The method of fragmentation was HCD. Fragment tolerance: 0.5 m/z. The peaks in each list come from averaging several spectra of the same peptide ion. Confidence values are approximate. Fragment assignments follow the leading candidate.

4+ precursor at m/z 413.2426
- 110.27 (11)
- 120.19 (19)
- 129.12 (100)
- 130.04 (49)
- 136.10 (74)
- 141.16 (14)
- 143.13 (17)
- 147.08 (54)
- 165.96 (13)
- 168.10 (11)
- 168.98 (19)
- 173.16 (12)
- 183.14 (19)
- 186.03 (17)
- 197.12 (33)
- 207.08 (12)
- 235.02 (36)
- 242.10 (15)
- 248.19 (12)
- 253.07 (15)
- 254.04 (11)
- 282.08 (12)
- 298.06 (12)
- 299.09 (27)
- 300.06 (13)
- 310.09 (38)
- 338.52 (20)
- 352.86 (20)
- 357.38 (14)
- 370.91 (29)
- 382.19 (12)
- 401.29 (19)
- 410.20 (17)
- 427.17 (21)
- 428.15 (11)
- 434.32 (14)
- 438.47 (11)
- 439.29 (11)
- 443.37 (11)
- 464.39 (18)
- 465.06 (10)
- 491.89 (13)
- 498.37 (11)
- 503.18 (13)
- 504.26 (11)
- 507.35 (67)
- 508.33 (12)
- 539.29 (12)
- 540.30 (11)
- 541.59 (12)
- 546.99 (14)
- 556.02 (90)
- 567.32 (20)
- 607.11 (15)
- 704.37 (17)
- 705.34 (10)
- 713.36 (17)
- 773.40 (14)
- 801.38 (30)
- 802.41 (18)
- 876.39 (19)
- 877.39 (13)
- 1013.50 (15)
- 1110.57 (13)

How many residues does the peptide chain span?
The peptide is 14 residues long.

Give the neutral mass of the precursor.
The value is 1648.941 Da, the product of (m/z − 1.00728) and 4.

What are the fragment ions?
129.12 -> y1-H2O, 136.10 -> Y immonium, 147.08 -> y1, 242.10 -> b2, 310.09 -> y2, 382.19 -> y6^2+, 410.20 -> b4-NH3, 427.17 -> b4, 507.35 -> y8^2+, 556.02 -> y9^2+, 607.11 -> y5, 876.39 -> y7, 877.39 -> y7 iso1, 1013.50 -> y8, 1110.57 -> y9

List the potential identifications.
KIQGIPHLRPAEYK - near certain, 99%

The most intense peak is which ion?
The peak at m/z 129.12 comes from y1-H2O, that is, the last residue (K), charge 1+ after loss of water.

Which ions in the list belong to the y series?
y1, y2, y5, y6, y7, y8 and y9.

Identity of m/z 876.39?
The ion at m/z 876.39 is y7, corresponding to the last 7 residues (LRPAEYK), charge 1+.

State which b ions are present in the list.
b2 and b4.